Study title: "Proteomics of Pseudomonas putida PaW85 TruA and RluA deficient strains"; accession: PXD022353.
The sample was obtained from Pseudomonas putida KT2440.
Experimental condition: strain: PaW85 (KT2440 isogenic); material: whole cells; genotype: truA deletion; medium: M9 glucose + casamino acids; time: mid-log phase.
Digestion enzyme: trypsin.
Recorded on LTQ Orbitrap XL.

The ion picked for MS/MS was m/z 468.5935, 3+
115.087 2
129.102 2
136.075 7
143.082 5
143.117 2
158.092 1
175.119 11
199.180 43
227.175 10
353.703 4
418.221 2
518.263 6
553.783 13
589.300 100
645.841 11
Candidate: LIAAAEEERFVR 0.99
Molecular formula: C62H102N18O19; Theoretical neutral mass: 1402.7569 Da; Matched intensity: 95%; Bonds covered: 7 of 11; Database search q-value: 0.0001; Protein: Carbamoyltransferase (PP_4944, Q88D83); Residues: 26-37; Neutral mass: 1402.759 Da; Residues the ladder does not order: A5-E6, E8-V11
Ion assignments: 115.087 AA-28 internal; 143.082 AA internal; 158.092 y1-17; 175.119 y1; 199.180 a2; 227.175 b2; 353.703 y5^2; 418.221 y6^2; 518.263 y8^2; 553.783 y9^2; 589.300 y10^2; 645.841 y11^2